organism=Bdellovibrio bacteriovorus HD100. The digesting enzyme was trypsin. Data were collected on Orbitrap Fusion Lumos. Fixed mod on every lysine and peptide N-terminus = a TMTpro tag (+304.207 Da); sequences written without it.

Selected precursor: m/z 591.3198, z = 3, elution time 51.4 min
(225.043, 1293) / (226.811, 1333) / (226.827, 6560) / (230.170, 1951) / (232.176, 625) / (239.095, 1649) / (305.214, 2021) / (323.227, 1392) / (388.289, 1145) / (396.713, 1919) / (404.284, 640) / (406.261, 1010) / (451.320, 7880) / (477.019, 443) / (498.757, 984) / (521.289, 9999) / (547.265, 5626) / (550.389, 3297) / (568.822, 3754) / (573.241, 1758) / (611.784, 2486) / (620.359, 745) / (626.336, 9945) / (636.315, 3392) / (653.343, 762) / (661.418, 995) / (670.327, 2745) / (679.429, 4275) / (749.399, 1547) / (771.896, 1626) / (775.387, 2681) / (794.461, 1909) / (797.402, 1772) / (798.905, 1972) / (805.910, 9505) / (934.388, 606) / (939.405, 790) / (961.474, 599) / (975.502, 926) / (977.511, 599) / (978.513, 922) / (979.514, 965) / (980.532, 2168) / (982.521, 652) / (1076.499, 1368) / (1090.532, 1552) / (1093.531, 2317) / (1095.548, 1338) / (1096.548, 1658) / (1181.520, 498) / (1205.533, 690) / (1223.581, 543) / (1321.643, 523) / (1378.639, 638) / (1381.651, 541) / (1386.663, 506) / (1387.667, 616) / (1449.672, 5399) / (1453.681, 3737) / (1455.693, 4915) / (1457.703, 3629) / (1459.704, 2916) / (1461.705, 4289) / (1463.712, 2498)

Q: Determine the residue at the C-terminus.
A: Lysine [K].

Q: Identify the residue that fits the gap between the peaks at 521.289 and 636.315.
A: A difference of 115.026 is observed; it matches aspartate (D), residue mass 115.027.

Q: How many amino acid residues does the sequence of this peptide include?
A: The peptide is 9 residues long.

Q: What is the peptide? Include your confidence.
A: TDDRWDEVK
Confidence: 99%

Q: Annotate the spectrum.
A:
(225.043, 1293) unknown / (226.811, 1333) unknown / (226.827, 6560) unknown / (230.170, 1951) unknown / (232.176, 625) unknown / (239.095, 1649) unknown / (305.214, 2021) tag ion / (323.227, 1392) unknown / (388.289, 1145) unknown / (396.713, 1919) b4++ / (404.284, 640) unknown / (406.261, 1010) b1 / (451.320, 7880) y1 / (477.019, 443) unknown / (498.757, 984) unknown / (521.289, 9999) b2 / (547.265, 5626) b6++ / (550.389, 3297) y2 / (568.822, 3754) y6++ / (573.241, 1758) internal-DDRW / (611.784, 2486) b7++ / (620.359, 745) unknown / (626.336, 9945) y7++ / (636.315, 3392) b3 / (653.343, 762) unknown / (661.418, 995) y3-H2O / (670.327, 2745) unknown / (679.429, 4275) y3 / (749.399, 1547) unknown / (771.896, 1626) unknown / (775.387, 2681) b4-NH3 / (794.461, 1909) y4 / (797.402, 1772) unknown / (798.905, 1972) unknown / (805.910, 9505) unknown / (934.388, 606) unknown / (939.405, 790) unknown / (961.474, 599) b5-NH3 / (975.502, 926) unknown / (977.511, 599) unknown / (978.513, 922) unknown / (979.514, 965) unknown / (980.532, 2168) y5 / (982.521, 652) unknown / (1076.499, 1368) b6-NH3 / (1090.532, 1552) unknown / (1093.531, 2317) b6 / (1095.548, 1338) unknown / (1096.548, 1658) unknown / (1181.520, 498) unknown / (1205.533, 690) b7-NH3 / (1223.581, 543) unknown / (1321.643, 523) b8 / (1378.639, 638) unknown / (1381.651, 541) unknown / (1386.663, 506) unknown / (1387.667, 616) unknown / (1449.672, 5399) unknown / (1453.681, 3737) unknown / (1455.693, 4915) unknown / (1457.703, 3629) unknown / (1459.704, 2916) unknown / (1461.705, 4289) unknown / (1463.712, 2498) unknown

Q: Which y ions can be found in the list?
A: y1, y2, y3, y4, y5, y6 and y7.

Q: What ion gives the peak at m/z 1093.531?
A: The identity of the m/z 1093.531 peak is b6: the first 6 residues (TDDRWD), charge 1+.

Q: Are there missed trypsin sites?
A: Cleavage did not occur after R4; the total is 1.